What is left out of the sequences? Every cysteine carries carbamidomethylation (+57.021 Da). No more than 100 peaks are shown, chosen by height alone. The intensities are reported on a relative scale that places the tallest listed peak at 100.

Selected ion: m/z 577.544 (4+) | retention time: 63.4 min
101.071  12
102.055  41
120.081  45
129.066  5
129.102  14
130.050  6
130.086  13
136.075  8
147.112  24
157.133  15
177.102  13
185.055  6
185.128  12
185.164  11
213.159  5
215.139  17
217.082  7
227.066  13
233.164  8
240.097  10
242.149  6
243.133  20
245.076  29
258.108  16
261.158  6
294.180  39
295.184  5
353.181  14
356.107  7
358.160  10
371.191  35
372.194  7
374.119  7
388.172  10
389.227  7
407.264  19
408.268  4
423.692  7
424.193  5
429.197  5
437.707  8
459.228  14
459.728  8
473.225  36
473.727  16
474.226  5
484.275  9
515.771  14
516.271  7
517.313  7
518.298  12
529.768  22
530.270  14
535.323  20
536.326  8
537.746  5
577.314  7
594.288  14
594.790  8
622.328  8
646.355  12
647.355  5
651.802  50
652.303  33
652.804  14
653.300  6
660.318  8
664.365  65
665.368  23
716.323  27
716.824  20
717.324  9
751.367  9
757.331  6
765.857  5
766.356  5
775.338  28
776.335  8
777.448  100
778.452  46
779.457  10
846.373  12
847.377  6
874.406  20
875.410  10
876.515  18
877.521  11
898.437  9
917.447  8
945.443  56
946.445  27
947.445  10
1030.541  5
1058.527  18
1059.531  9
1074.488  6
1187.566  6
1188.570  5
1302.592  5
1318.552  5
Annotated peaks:
y6 777.448
y5 664.365
b8 945.443
b11++ 651.802
y6 13C 778.452
imm F 120.081
imm E 102.055
y2 294.180
b8++ 473.225
internal LEQ 371.191
b11++ 13C 652.303
internal ED 245.076
b6 775.338
b8 13C 946.445
b12++ 716.323
y1 147.112
y5 13C 665.368
b9++ 529.768
y4 535.323
b12++ 13C 716.824
b7 874.406
internal IE 243.133
y3 407.264
b9 1058.527
y7 876.515
internal IE-CO 215.139
b8++ 13C 473.727
internal EQ 258.108
internal AI-CO 157.133
b10++ 594.288
y1-H2O 129.102
b9++ 13C 530.270
internal LEQ-H2O 353.181
b11++ 13C2 652.804
y1-NH3 130.086
internal ED-H2O 227.066
y5-H2O 646.355
imm Q 101.071
y4-NH3 518.298
internal AI 185.128
y7 13C 877.521
internal VL-CO 185.164
y6 13C2 779.457
internal EQ-H2O 240.097
internal IED 358.160
b6++ 388.172
b7 13C 875.410
b8 13C2 947.445
b9 13C 1059.531
internal LEQL 484.275
b12++ 13C2 717.324
b5 660.318
b6 13C 776.335
b10++ 13C 594.790
a8 917.447
internal LF-CO 233.164
y4 13C 536.326
b7++ 437.707
internal LEQ 13C 372.194
y4-H2O 517.313
internal ED-CO 217.082
internal EDE 374.119
internal EDE-H2O 356.107
y6++ 389.227
b11++ 13C3 653.300
b10 1187.566
internal LF 261.158
internal QL 242.149
b6-H2O 757.331
internal VL 213.159
y2 13C 295.184
b7-NH3++ 429.197
b8++ 13C2 474.226
b13++ 765.857
y5-H2O 13C 647.355
b11 1302.592
b13++ 13C 766.356
b10 13C 1188.570
y3 13C 408.268
ID: KREMDDVAIEDEVLEQLFK
Probability: 0.99
PTMs: none | Elemental formula: C100H163N25O35S | Monoisotopic mass: 2306.1464 Da | Share of listed intensity explained: 89% | From protein: Nibrin (NBN, O60934) | Taxon: Homo sapiens | Residues the ladder does not order: K1-D5

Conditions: Origin (species): Homo sapiens. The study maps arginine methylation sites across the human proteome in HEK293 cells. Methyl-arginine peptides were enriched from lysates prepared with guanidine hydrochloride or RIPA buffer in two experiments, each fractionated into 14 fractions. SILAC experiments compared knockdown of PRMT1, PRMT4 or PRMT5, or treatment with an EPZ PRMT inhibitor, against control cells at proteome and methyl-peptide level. Sample details: strain: HEK293; material: cells; extract: total proteome; method: SILAC labelling; fraction: 01. Proteolysis was carried out with trypsin. The fragmentation method was HCD.